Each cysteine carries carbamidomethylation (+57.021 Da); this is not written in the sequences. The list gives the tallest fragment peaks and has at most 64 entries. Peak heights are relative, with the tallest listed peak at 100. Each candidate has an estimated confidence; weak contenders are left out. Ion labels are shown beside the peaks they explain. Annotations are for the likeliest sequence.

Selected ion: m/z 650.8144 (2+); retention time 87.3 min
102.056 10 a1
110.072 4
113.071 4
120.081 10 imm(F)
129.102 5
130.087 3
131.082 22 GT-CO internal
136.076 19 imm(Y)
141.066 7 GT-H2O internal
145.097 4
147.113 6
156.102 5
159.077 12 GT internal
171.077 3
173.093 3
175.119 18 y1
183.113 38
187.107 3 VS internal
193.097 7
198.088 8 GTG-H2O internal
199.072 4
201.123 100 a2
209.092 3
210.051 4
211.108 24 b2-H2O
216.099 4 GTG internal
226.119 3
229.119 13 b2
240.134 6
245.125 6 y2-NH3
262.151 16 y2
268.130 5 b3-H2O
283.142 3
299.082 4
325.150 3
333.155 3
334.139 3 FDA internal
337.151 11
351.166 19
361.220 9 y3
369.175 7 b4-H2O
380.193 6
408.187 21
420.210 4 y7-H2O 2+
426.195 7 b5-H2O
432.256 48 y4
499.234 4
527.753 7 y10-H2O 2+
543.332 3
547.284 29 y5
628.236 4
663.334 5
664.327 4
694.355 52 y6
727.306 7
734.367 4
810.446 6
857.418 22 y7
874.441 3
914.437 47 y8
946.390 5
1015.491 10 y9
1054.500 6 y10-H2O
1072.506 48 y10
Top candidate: EVGTGYFDAVSR
Conf.: near certain
Modifications: none; Calculated mass: 1299.6095 Da; Backbone bonds with an ion: 10 of 11; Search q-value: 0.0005; Precursor neutral mass: 1299.614 Da; Stretches of unproven order: E1-V2

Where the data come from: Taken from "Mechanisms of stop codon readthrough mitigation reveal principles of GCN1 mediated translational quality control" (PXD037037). Species in the dataset: Caenorhabditis elegans and Homo sapiens. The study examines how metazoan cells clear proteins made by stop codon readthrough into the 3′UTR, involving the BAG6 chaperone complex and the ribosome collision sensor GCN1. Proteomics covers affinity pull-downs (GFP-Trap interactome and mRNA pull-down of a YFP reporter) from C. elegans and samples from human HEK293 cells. Digestion was done with trypsin. The spectra come from Q Exactive HF, and fragmentation was by HCD.